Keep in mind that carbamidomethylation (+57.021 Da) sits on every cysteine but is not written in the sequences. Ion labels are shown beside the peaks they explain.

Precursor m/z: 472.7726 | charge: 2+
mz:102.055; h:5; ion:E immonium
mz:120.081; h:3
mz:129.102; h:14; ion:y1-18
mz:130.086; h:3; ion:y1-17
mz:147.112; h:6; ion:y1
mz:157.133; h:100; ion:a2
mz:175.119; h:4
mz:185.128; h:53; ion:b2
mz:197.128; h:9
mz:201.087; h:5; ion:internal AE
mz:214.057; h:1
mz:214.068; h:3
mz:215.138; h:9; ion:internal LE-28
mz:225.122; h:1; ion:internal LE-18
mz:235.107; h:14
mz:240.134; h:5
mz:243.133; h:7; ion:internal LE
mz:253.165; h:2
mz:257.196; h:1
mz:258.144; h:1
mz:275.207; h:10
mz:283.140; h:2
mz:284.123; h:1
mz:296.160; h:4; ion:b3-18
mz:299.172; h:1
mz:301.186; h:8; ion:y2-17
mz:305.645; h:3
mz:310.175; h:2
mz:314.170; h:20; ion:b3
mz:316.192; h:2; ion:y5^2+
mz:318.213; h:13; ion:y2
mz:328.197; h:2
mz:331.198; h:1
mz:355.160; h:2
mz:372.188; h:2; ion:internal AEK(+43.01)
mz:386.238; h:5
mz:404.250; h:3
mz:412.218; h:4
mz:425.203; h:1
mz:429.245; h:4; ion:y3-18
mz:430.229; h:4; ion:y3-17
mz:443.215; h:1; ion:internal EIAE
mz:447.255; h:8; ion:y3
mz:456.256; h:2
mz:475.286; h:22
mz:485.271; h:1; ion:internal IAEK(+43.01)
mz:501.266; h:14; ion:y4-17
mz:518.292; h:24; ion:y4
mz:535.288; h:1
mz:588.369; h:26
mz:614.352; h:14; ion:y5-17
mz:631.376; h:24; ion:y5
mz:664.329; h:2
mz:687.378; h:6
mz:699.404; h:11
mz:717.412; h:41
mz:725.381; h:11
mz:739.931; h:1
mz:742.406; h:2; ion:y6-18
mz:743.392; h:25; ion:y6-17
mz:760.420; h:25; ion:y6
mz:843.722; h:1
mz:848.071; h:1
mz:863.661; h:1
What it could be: {"ALEIAEK(+43.01)K": "90%"}
Modifications: carbamylation on K7
Elemental formula: C41H73N11O14
Calculated mass: 943.5338 Da
Share of listed intensity explained: 66%
Bonds covered: 6 of 7
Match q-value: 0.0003
From protein: Glycogen debranching enzyme (Agl, F8VPN4)
Position in protein: 1400-1407
Residues the ladder does not order: A1-L2

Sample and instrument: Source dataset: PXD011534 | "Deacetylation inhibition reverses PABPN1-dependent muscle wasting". Organism: Mus musculus. Conditions of this sample: genotype: PABPN1 knockdown (shRNA); extract: acetyl-lysine peptide enrichment. Digested with trypsin. MS/MS acquired on Q Exactive.